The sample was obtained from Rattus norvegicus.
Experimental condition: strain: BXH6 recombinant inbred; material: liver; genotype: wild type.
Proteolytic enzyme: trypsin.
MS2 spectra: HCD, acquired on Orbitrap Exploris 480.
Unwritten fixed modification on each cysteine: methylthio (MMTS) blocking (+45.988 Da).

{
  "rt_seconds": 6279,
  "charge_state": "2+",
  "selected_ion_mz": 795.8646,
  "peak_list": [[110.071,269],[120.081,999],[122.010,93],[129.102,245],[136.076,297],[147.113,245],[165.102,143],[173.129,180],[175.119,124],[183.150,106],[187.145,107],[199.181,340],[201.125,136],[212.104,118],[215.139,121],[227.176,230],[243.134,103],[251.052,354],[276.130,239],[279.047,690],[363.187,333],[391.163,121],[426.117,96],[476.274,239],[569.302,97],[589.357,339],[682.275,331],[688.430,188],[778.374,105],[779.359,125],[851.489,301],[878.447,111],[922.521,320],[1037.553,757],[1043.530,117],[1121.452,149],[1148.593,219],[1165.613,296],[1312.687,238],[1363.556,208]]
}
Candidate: CEFQDAYVLLSEK
Assignment confidence: 99%
Intensity explained: 74%
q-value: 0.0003
Peak annotations:
  147.113 y1
  363.187 y3
  476.274 y4
  589.357 y5
  688.430 y6
  851.489 y7
  922.521 y8
  1037.553 y9
  1165.613 y10
  1312.687 y11
  279.047 b2
  426.117 b3
  129.102 y1-H2O
  1148.593 y10-NH3
  122.010 a1
  251.052 a2
  173.129 int LS-CO
  199.181 int LL-CO
  201.125 int LS
  227.176 int LL
  391.163 int FQD
  120.081 F immonium
  136.076 Y immonium